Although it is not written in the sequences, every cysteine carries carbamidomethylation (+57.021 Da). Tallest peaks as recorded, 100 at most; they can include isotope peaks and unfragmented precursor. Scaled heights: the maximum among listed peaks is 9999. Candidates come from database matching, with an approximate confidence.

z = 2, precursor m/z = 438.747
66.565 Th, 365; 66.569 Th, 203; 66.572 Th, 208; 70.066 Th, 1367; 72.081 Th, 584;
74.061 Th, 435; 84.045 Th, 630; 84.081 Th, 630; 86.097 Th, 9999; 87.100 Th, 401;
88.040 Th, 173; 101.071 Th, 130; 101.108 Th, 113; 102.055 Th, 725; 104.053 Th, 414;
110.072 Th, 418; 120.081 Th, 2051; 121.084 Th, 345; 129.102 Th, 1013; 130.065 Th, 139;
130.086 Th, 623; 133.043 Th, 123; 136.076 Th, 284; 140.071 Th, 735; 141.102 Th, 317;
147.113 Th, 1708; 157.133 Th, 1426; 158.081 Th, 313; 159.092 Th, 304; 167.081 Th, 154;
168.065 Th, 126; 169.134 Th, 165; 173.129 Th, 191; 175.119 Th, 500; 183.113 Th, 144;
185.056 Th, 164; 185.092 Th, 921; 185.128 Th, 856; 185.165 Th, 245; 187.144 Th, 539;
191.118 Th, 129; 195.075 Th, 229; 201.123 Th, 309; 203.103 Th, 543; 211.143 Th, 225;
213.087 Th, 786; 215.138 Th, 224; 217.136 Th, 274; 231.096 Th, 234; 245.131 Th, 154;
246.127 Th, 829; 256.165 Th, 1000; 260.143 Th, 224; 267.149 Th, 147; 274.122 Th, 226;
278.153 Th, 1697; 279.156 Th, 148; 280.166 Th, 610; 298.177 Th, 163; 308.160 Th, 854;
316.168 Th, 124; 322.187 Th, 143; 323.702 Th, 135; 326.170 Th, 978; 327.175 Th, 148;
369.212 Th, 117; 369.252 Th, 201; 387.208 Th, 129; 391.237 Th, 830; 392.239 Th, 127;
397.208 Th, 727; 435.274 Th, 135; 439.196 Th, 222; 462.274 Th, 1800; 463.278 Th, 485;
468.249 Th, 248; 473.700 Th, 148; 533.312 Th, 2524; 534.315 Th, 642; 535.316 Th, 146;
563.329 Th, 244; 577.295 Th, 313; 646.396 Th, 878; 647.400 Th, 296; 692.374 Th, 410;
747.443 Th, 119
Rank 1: ETLAALMK
Confidence in the match: 0.99
Modified residues: none; Elemental formula: C38H69N9O12S; Share of listed intensity explained: 69%; Backbone bonds with an ion: 7 of 7; Protein's organism: Giardia intestinalis
Matched peaks:
147.11 → y1
278.15 → y2
391.24 → y3
462.27 → y4
533.31 → y5
646.40 → y6
323.70 → y6^2+
747.44 → y7
231.10 → b2
129.10 → y1-18
130.09 → y1-17
260.14 → y2-18
213.09 → b2-18
326.17 → b3-18
397.21 → b4-18
468.25 → b5-18
102.06 → a1
203.10 → a2
157.13 → int LA-28
185.13 → int LA
187.14 → int TL-28
215.14 → int TL
217.14 → int LM-28
245.13 → int LM
256.17 → int LAA
316.17 → int ALM
369.25 → int LAAL
387.21 → int AALM
74.06 → T immonium
84.05 → E-18 immonium
84.08 → K-17 immonium
86.10 → L/I immonium
101.11 → K immonium
104.05 → M immonium
87.10 → L/I immonium isotope
279.16 → y2 isotope
327.18 → b3-18 isotope
392.24 → y3 isotope
463.28 → y4 isotope
534.32 → y5 isotope
535.32 → y5 2nd isotope
647.40 → y6 isotope

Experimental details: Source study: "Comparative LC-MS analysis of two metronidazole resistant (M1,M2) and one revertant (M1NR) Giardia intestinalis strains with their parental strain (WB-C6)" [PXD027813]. The origin of the sample is Giardia lamblia ATCC 50803. Proteins were digested with trypsin. Instrument: Q Exactive Plus; fragmentation: HCD.